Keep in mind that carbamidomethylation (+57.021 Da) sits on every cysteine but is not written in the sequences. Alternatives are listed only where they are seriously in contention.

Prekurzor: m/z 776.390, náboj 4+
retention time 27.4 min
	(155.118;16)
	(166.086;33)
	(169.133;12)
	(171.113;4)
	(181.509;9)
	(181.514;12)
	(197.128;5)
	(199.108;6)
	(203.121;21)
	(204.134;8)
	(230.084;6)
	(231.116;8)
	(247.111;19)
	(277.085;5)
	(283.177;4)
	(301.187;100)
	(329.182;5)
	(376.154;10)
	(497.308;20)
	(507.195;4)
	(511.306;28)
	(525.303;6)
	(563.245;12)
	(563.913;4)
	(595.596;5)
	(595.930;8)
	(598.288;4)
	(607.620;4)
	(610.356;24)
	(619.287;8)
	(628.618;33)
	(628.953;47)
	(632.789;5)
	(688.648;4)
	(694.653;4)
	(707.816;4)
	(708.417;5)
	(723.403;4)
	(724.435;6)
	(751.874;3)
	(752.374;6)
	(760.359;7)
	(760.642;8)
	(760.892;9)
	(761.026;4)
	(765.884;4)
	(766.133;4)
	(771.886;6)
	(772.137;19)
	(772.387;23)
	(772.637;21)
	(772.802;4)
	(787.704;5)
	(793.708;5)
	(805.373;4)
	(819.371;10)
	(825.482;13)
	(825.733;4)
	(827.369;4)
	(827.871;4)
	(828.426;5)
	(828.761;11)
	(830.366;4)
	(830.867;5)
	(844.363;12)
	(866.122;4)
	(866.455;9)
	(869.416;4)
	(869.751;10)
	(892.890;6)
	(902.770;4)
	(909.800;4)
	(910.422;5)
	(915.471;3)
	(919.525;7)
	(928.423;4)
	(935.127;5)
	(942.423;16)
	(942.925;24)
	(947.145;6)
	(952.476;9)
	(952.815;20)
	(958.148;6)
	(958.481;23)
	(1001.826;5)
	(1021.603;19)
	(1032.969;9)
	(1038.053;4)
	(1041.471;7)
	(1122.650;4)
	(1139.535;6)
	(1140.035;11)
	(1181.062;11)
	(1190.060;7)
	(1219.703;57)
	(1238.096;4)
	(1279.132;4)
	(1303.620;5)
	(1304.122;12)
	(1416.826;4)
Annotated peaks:
m/z 204.134: y2
m/z 301.187: y3
m/z 497.308: y5
m/z 724.435: y7
m/z 825.482: y8
m/z 1021.603: y10
m/z 511.306: y10^2
m/z 1122.650: y11
m/z 1219.703: y12
m/z 610.356: y12^2
m/z 708.417: y14^2
m/z 828.426: y24^3
m/z 866.122: y25^3
m/z 909.800: y26^3
m/z 952.815: y27^3
m/z 1001.826: y28^3
m/z 247.111: b2
m/z 376.154: b3
m/z 507.195: b4
m/z 844.363: b15^2
m/z 563.245: b15^3
m/z 892.890: b16^2
m/z 595.596: b16^3
m/z 942.423: b17^2
m/z 628.618: b17^3
m/z 1041.471: b19^2
m/z 694.653: b19^3
m/z 1139.535: b21^2
m/z 1190.060: b22^2
m/z 793.708: b22^3
m/z 1303.620: b24^2
m/z 869.416: b24^3
m/z 283.177: y3-H2O
m/z 1032.969: b19-NH3^2
m/z 1181.062: b22-H2O^2
m/z 1238.096: b23-NH3^2
m/z 771.886: parent-H2O^4
m/z 772.137: parent-NH3^4
m/z 169.133: PV-CO internal
m/z 171.113: PT-CO internal
m/z 197.128: PV internal
m/z 199.108: PT internal
m/z 277.085: M[Oxidation]E internal
m/z 329.182: TLN internal
m/z 525.303: PVTLN internal
m/z 595.930: b16^3 13C
m/z 628.953: b17^3 13C
m/z 772.387: parent-NH3^4 13C
m/z 772.637: parent-NH3^4 13C2
m/z 828.761: y24^3 13C
m/z 866.455: y25^3 13C
m/z 869.751: b24^3 13C
m/z 942.925: b17^2 13C
m/z 1140.035: b21^2 13C
m/z 1304.122: b24^2 13C
Ranked matches:
1) VM[Oxidation]EMLSNAHTDTFGHPVPTPVTLNPVPGK (confident)
Modified residues: oxidation on M2 | Calculated mass: 3101.5314 Da | Matched intensity: 70% | Measured neutral mass: 3101.531 Da

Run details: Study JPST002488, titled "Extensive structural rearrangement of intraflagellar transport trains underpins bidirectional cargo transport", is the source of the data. organism=Chlamydomonas reinhardtii. Experimental condition: strain: CC-4422 (dhc1b-3, mt+); genotype: dhc1b-3 temperature-sensitive dynein-2 heavy chain mutant; material: cilia; treatment: 34 °C for 10 hours, in situ DSSO cross-linking; medium: Tris-acetate-phosphate (TAP); extract: DSSO cross-linked peptides, size exclusion chromatography fraction; fraction: SEC A4. Digested with trypsin. Analysis was carried out on Orbitrap Eclipse.